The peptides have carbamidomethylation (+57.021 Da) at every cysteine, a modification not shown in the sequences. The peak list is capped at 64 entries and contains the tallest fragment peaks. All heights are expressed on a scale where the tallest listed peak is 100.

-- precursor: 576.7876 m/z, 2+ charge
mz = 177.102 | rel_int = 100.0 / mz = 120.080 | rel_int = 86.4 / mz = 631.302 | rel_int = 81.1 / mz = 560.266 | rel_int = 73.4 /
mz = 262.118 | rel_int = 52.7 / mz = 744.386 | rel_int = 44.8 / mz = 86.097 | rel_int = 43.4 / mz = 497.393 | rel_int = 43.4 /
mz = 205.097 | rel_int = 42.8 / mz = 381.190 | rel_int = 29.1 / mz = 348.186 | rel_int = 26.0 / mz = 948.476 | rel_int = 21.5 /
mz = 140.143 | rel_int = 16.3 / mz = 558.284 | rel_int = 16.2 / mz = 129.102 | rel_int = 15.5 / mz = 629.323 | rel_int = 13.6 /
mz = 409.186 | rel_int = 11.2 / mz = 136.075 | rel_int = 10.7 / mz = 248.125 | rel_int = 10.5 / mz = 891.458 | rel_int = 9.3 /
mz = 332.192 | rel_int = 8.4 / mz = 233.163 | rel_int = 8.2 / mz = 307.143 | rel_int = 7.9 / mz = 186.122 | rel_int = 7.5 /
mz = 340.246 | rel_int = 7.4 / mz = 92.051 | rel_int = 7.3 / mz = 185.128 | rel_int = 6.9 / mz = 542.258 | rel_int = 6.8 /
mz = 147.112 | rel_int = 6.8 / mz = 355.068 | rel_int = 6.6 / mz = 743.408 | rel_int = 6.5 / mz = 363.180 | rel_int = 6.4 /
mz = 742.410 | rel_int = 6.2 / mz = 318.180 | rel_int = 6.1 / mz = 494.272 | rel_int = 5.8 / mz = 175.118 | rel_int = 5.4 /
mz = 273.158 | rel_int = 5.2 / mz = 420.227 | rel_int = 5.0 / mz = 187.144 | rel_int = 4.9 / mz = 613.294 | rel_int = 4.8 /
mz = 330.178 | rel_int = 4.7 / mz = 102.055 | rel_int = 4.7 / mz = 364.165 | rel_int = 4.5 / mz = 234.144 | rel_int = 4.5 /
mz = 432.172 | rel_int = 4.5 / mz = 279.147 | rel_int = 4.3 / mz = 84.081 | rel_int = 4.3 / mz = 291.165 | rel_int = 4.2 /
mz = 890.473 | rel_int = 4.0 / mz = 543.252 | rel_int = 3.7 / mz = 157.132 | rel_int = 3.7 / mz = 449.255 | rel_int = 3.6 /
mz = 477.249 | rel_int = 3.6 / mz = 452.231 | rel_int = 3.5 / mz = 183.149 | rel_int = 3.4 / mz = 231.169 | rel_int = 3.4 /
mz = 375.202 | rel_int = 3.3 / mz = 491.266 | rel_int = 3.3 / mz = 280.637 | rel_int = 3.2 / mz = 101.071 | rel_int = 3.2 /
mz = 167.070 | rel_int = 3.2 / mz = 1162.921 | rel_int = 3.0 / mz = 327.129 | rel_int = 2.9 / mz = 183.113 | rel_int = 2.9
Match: GFGFIAPDGGSK (confident, 99%)
Molecular formula: C53H77N13O16
Mass error: -0.4 ppm
Backbone bonds with an ion: 9 of 11
Neutral mass: 1151.561 Da
Order not fixed by the main ion series: G1-F2, P7-D8
What each peak is:
* 84.081 = immonium K-NH3
* 86.097 = immonium L/I
* 120.080 = immonium F
* 129.102 = y1-H2O
* 147.112 = y1
* 157.132 = IA-CO internal
* 177.102 = a2
* 185.128 = IA internal
* 205.097 = b2
* 234.144 = y2
* 262.118 = b3
* 273.158 = y3-H2O
* 280.637 = y6++
* 291.165 = y3
* 318.180 = GFI internal
* 327.129 = PDGG internal
* 330.178 = y4-H2O
* 348.186 = y4
* 381.190 = a4
* 409.186 = b4
* 542.258 = y6-H2O
* 560.266 = y6
* 613.294 = y7-H2O
* 631.302 = y7
* 744.386 = y8
* 891.458 = y9
* 948.476 = y10

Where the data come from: Conditions of this sample: organism: bacterioplankton community (unclassified bacteria); material: seawater, 0.2-3 µm filter fraction (free-living bacteria); setting: coastal North Sea, 1 m depth, spring phytoplankton bloom; time: sampling day 7; time of day: 9 pm (late); fraction: gel slice 20. The digesting enzyme was trypsin. The fragmentation method was HCD, and the measurements were made on Q Exactive.